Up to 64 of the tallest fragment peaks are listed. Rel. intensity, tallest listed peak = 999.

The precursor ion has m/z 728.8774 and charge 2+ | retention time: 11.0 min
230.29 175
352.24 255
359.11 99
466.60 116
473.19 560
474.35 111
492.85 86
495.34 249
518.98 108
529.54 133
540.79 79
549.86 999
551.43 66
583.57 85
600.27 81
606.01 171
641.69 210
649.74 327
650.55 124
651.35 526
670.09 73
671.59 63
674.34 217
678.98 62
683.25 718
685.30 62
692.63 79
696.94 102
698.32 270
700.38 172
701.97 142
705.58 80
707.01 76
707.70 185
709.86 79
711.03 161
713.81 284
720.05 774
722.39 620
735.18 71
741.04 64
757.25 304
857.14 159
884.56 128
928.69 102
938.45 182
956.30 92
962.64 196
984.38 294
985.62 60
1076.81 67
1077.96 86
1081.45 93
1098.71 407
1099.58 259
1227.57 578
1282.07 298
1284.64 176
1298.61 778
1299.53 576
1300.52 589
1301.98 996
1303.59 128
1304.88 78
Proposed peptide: [+229.1629]-EC[+57.0215]SEVQPK[+229.1629] and a sodium ion in place of a proton (+21.982 Da), position not fixed by the fragments [0.90]
Source protein: NADH dehydrogenase [ubiquinone] 1 alpha subcomplex subunit 2 (Ndufa2, Q9CQ75)
Taxon: Mus musculus
Neutral mass: 1455.740 Da
Matched peaks:
* 473.19 = y2
* 700.38 = y4
* 938.45 = y6
* 1098.71 = y7
* 549.86 = y7++
* 359.11 = b1
* 518.98 = b2
* 606.01 = b3
* 757.25 = b4
* 984.38 = b6
* 1081.45 = b7
* 540.79 = y7-H2O++
* 720.05 = prec-H2O++
* 474.35 = y2 13C
* 1099.58 = y7 13C

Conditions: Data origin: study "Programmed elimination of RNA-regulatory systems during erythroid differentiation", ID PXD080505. Species listed for the study: Homo sapiens and Mus musculus. Experimental condition: material: sorted blood reticulocytes; method: TMT multiplexed, SPS-MS3 with FAIMS; fraction: BPRP fraction 07. The proteins underwent trypsin digestion. Fragmentation was carried out by CID. Low-resolution MS/MS; allow 0.5 m/z on fragment masses.